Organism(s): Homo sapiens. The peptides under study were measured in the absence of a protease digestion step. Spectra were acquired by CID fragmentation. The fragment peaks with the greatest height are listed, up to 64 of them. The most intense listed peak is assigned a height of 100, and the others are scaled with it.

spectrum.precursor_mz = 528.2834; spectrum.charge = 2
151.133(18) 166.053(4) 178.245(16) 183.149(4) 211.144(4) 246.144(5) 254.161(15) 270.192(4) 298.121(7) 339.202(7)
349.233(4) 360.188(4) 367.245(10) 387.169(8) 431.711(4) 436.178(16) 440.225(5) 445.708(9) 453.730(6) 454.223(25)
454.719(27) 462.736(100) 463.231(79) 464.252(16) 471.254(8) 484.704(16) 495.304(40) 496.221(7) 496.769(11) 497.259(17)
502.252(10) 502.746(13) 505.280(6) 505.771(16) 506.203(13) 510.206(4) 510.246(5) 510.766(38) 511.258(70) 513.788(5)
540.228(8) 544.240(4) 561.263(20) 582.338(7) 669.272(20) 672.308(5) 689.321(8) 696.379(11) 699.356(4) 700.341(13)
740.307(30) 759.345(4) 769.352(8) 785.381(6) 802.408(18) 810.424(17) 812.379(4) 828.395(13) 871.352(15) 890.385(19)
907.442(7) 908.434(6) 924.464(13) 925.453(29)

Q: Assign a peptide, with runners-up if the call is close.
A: RPLQSNNNL - very high, 99%

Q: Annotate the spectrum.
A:
ion	m/z
y2+	246.144
b2+	254.161
internal-PLQ	339.202
b3-H2O+	349.233
y3+	360.188
b3+	367.245
b8-H2O++	453.730
b8-NH3++	454.223
b8++	462.736
b4+	495.304
y5-NH3+	544.240
y5+	561.263
b5+	582.338
y6+	689.321
b6+	696.379
y7-NH3+	785.381
y7+	802.408
b7+	810.424
b8-NH3+	907.442
b8+	924.464

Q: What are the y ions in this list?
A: y2, y3, y5, y6 and y7.